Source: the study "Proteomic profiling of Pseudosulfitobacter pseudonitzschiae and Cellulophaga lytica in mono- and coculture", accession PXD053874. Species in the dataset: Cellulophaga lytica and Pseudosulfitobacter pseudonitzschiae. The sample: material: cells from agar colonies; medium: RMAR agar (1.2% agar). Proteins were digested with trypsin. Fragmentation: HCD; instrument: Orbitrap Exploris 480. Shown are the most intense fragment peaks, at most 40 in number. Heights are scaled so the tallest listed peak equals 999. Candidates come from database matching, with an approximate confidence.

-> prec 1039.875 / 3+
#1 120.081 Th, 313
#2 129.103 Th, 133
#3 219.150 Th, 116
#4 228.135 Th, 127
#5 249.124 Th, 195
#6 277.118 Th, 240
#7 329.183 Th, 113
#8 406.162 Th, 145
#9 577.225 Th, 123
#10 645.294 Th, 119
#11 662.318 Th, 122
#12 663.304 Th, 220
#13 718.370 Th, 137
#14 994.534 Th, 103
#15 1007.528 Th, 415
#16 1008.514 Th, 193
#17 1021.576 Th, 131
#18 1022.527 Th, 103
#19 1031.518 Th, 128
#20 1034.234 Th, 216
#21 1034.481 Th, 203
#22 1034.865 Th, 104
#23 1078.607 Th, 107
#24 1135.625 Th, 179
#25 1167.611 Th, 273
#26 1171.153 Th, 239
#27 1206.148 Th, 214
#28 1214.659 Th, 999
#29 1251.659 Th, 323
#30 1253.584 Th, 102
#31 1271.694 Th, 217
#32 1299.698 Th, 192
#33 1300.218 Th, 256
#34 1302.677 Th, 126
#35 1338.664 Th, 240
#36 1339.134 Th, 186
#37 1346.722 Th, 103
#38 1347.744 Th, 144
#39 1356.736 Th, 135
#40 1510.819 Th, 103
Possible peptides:
  INTADTPAPYSPVLLEEWLPNHQDVVKA	about even
Measured neutral mass: 3116.603 Da
Peak labels: {"1007.528": "y9", "718.370": "y12^2 +EWL", "1167.611": "y20^2", "1251.659": "y22^2 +PA", "228.135": "b2 +IN", "329.183": "b3 +T"}